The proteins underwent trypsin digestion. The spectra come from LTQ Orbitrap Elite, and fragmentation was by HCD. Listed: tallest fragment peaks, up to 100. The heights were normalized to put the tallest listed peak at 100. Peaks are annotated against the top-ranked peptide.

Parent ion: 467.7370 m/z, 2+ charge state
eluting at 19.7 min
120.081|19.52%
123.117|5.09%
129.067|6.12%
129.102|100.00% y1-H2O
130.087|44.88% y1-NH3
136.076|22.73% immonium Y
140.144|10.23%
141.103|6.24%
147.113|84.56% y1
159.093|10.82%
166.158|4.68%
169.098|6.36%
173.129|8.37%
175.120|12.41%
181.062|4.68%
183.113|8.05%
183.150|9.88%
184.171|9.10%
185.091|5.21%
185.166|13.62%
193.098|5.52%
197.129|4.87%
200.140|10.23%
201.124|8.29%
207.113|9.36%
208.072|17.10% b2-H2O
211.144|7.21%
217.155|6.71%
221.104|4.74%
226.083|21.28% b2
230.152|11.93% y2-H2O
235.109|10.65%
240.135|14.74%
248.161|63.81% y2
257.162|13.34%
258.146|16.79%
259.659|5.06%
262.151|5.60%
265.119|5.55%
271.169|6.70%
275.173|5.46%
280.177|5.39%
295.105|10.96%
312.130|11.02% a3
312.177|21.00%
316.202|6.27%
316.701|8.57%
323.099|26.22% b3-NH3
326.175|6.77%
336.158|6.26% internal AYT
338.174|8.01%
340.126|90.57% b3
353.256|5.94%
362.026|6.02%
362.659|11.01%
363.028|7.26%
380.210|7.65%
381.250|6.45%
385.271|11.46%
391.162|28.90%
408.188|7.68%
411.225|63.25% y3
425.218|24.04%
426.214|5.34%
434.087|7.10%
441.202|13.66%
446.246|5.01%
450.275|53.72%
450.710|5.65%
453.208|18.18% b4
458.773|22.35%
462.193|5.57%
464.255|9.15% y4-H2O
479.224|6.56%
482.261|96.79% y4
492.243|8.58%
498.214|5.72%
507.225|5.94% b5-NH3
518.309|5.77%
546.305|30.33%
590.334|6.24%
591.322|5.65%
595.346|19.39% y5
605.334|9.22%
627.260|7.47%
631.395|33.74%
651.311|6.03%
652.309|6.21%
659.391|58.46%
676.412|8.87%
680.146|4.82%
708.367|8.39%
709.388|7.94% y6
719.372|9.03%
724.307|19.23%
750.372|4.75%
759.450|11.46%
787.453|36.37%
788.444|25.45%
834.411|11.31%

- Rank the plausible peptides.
  [Gln->pyro-Glu]-QNNLAYTK
Assignment confidence: 99%

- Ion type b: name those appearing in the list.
  b2, b3 and b4.

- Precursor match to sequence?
  The error is +4.1 ppm relative to the theoretical m/z of 467.7351.

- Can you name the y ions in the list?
  y1, y2, y3, y4, y5 and y6.

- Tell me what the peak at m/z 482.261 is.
  m/z 482.261 = y4; the last 4 residues (AYTK), charge 1+.